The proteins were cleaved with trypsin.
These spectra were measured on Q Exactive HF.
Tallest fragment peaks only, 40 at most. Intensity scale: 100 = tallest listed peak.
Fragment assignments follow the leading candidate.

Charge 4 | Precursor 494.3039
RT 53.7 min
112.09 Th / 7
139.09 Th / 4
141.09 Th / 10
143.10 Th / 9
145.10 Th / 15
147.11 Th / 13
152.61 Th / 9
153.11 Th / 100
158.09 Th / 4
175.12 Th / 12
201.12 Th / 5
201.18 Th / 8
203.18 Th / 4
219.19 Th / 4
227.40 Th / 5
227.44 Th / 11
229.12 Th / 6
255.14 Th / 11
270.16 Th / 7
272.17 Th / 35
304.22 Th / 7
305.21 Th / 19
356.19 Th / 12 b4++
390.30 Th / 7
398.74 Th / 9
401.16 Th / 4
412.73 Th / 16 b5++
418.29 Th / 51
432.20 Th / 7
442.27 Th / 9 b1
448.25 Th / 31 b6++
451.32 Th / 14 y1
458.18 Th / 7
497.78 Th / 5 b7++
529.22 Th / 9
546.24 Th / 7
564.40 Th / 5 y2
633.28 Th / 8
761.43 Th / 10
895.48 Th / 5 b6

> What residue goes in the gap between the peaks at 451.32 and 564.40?
Taking the difference yields 113.08, in agreement with leucine or isoleucine (L/I), residue mass 113.08.

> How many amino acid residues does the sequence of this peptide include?
Number of residues: 13.

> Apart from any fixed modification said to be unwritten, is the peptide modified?
Affirmative: an iTRAQ 8-plex tag on the N-terminus and an iTRAQ 8-plex tag on K13.

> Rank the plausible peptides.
{"[+304.2054]-HPDGIAVIGVFLK[+304.2054]": "99%"}

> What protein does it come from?
Carbonic anhydrase (CA3, A0A452ECP7), residues 136 to 148; number of other genes with the same peptide: 1.

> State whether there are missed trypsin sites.
There are none.

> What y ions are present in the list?
y1 and y2.